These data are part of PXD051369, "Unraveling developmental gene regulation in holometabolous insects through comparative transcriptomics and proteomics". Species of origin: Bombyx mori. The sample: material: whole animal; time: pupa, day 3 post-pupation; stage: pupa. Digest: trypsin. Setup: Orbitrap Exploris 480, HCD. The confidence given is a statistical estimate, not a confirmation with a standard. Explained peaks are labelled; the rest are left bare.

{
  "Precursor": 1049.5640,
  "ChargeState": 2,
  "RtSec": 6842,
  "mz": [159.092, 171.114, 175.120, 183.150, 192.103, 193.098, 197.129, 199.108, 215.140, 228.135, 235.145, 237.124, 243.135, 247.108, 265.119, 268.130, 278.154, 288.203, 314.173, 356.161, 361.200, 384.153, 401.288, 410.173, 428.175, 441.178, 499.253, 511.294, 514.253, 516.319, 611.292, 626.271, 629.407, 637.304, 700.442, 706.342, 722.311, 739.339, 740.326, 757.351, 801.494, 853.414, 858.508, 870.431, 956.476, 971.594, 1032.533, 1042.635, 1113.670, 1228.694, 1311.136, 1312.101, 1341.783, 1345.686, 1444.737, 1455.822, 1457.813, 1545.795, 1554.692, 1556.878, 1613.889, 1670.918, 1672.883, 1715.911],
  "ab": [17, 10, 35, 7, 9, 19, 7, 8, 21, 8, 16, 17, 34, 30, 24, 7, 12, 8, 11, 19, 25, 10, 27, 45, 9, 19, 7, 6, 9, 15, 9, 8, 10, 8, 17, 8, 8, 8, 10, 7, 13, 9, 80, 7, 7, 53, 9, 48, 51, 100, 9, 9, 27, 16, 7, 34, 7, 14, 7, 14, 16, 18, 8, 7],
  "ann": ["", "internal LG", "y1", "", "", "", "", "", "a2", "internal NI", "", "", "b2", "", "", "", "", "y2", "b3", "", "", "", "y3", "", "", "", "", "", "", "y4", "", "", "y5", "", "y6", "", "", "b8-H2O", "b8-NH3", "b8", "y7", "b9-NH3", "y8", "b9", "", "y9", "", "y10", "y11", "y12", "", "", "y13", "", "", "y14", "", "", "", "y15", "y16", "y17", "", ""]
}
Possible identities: {"LEANGGTNIDAALGTAIDLIR": "near certain, 99%"}
Elemental formula: C89H152N26O32
Precursor mass error: +3.3 ppm
Bond coverage: 19 of 20
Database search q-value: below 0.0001